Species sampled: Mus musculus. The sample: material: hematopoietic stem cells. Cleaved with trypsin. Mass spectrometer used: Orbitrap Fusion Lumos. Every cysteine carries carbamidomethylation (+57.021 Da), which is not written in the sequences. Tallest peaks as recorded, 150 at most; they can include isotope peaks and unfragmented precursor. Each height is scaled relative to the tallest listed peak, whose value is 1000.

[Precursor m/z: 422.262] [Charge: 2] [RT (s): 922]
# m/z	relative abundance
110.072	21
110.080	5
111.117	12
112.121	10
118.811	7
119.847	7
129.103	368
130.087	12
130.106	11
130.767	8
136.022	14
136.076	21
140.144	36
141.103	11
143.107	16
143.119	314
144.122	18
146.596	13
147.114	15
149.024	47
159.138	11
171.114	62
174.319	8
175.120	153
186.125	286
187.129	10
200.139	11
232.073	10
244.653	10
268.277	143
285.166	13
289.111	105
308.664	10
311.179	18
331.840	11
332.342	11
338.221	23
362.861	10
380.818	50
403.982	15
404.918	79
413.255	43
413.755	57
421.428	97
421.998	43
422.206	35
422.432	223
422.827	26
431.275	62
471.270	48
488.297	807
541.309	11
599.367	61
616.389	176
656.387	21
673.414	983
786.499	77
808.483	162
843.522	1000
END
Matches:
#1 GLGKGGAKR | 99%
Modifications: none
Molecular formula: C35H66N14O10
Monoisotopic mass: 842.5086 Da
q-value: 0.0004
From protein: Histone H4 (H4c1, P62806)
Protein's organism: Mus musculus
Neutral mass: 842.509 Da
Stretches of unproven order: G6-A7
Ions assigned: a2 at 143.119 | a2+i at 144.122 | b2 at 171.114 | y1 at 175.120 | int(GK) at 186.125 | int(GK)+i at 187.129 | a3 at 200.139 | y5(2+) at 244.653 | b4-H2O at 338.221 | b5 at 413.255 | y4 at 431.275 | y5-NH3 at 471.270 | y5 at 488.297 | b7 at 541.309 | y6-NH3 at 599.367 | y6 at 616.389 | y7-NH3 at 656.387 | y7 at 673.414 | y8 at 786.499 | parent at 843.522